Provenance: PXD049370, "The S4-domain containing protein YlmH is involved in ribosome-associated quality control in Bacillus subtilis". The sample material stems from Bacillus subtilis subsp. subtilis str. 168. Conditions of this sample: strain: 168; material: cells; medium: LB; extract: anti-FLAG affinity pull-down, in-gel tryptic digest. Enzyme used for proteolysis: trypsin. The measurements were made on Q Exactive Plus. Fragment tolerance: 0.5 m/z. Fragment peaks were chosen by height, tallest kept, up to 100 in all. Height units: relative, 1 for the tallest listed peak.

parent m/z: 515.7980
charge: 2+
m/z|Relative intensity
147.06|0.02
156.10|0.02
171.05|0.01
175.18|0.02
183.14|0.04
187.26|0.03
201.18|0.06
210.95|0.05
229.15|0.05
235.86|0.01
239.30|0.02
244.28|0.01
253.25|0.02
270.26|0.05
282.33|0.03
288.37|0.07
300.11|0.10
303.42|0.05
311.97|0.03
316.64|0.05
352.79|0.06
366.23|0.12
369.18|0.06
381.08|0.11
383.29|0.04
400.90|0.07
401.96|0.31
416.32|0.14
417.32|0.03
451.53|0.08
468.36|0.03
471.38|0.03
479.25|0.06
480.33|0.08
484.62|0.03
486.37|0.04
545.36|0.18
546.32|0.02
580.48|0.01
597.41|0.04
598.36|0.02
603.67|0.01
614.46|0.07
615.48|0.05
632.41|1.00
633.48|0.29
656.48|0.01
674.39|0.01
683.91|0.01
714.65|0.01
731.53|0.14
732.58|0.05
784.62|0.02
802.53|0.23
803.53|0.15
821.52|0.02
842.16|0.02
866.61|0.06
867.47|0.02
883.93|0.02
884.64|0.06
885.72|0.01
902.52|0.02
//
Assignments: 147.06 (y1 +K), 416.32 (y3 +LR), 545.36 (y4 +E), 632.41 (y5 +S), 731.53 (y6 +V), 366.23 (y6^2), 802.53 (y7 +A), 401.96 (y7^2), 229.15 (b2 +EV), 300.11 (b3 +A), 486.37 (b5 +VS), 614.46 (y5-H2O), 468.36 (b5-H2O), 597.41 (b6-H2O), 866.61 (b8-H2O), 201.18 (a2), 417.32 (y3 M+1), 546.32 (y4 M+1), 598.36 (b6-H2O M+1), 633.48 (y5 M+1), 732.58 (y6 M+1), 803.53 (y7 M+1)
Proposed sequence: EVAVSELRK (high, 99%)
Modifications: none | Intensity explained: 69% | Bonds covered: 6 of 8 | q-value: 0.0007 | Measured neutral mass: 1029.581 Da | Order taken from the database: E1-V2, L7-R8